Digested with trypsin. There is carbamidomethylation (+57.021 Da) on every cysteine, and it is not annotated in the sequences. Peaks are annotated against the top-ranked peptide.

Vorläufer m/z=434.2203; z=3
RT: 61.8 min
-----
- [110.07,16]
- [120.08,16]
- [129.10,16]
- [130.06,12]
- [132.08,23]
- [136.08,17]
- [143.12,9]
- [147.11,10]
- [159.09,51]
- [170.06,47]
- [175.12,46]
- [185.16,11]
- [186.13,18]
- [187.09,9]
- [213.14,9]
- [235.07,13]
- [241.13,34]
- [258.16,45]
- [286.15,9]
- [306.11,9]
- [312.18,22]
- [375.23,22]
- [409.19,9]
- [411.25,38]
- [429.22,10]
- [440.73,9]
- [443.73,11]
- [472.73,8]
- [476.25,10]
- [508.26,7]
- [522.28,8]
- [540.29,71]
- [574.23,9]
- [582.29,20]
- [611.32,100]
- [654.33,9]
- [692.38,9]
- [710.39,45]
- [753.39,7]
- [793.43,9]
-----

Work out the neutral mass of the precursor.
1299.639 Da, i.e. (m/z − 1.00728) × 3.

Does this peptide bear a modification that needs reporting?
Yes, it carries oxidation on M5.

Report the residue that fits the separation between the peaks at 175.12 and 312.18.
The match is histidine (H): gap 137.06, residue mass 137.06.

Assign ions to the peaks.
y1+ (175.12); y2+ (312.18); y3+ (411.25); y4+ (540.29); y5+ (611.32); y6+ (710.39); y7++ (429.22); y8++ (472.73); b2+ (286.15); y4-H2O+ (522.28); y6-H2O+ (692.38); y7-CH4SO+ (793.43); y8-CH4SO++ (440.73); a2+ (258.16); SM(ox) internal (235.07); ASM(ox) internal (306.11); immonium H (110.07); immonium W (159.09)

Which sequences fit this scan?
WVASM(ox)VAEVHR
Match probability: 0.99
Also possible: none close

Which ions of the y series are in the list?
y1, y2, y3, y4, y5, y6, y7 and y8.

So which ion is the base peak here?
m/z 611.32: y5+, the last 5 residues (AEVHR), charge 1+.

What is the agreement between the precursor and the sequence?
The calculated m/z is 434.2204, so the error is -0.2 ppm.